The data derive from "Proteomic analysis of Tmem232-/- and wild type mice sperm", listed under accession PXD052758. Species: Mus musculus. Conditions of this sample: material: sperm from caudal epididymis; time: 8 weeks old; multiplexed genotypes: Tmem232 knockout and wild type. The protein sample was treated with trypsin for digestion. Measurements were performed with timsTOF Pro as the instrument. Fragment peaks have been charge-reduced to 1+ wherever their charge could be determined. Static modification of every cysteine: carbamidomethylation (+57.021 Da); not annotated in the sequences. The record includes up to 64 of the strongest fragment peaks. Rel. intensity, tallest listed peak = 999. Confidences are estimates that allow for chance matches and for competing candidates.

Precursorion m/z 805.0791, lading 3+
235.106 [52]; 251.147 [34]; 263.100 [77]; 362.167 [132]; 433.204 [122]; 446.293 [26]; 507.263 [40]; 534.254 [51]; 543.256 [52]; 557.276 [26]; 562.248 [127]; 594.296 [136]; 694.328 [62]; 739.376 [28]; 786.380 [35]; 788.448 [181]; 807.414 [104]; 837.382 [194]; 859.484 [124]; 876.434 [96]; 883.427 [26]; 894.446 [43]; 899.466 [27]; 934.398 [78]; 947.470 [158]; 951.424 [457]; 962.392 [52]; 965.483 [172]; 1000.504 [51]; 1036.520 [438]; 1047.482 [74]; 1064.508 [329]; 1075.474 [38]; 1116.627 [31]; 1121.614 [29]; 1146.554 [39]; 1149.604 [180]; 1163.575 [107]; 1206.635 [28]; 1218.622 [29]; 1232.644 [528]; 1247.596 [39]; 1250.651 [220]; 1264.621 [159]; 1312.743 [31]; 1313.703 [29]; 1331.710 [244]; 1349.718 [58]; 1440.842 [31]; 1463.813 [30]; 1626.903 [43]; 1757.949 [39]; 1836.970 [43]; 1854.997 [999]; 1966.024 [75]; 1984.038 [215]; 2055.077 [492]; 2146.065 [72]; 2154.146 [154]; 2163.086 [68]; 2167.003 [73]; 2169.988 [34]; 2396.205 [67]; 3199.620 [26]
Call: LHPMSQLSAAITVLNNESNFAR (99%)
Mods: none | Molecular formula: C104H169N31O33S | Theoretical neutral mass: 2412.2220 Da | Share of listed intensity explained: 53% | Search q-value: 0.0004 | Source protein: Citrate synthase (Csl, Q80X68) | Measured neutral mass: 2412.215 Da
Assignments:
- b12-H2O, 1232.644
- y8, 951.424
- b10, 1036.520
- y9, 1064.508
- b13-H2O, 1331.710
- b12, 1250.651
- y7, 837.382
- b11, 1149.604
- b9, 965.483
- y11, 1264.621
- b9-H2O, 947.470
- y5, 594.296
- y10, 1163.575
- b7, 807.414
- b8-H2O, 876.434
- y8-NH3, 934.398
- y9-NH3, 1047.482
- y20-NH3, 2146.065
- y20, 2163.086
- b6, 694.328
- b13, 1349.718
- b8, 894.446
- y4, 507.263
- y11-NH3, 1247.596
- y10-NH3, 1146.554
- b2, 251.147
- a11, 1121.614
- int. PMSQL, 557.276